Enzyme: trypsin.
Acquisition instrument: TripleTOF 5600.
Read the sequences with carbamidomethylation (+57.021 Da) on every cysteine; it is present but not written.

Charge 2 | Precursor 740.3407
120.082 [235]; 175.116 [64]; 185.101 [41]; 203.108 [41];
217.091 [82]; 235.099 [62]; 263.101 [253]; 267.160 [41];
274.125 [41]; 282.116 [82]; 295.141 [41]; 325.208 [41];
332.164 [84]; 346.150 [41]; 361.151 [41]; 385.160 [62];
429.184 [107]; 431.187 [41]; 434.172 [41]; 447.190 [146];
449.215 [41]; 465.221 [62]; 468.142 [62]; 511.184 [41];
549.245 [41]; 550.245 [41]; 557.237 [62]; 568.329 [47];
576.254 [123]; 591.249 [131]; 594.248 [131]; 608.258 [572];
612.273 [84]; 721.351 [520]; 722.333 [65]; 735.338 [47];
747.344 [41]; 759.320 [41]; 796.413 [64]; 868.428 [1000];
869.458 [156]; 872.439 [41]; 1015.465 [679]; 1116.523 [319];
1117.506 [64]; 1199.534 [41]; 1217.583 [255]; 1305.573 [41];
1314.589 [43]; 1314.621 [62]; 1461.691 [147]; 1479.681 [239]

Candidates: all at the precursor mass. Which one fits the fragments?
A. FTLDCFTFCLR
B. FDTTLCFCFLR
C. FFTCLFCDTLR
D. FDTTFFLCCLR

D.

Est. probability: 99%
Fragment matches:
175.116 y1
608.258 y4
721.351 y5
868.428 y6
1015.465 y7
1116.523 y8
1217.583 y9
263.101 b2
612.273 b5
759.320 b6
1305.573 b10
591.249 y4-NH3
550.245 y8-NH3++
1314.589 y10-H2O
447.190 b4-H2O
594.248 b5-H2O
295.141 internal FF
120.082 imm(F)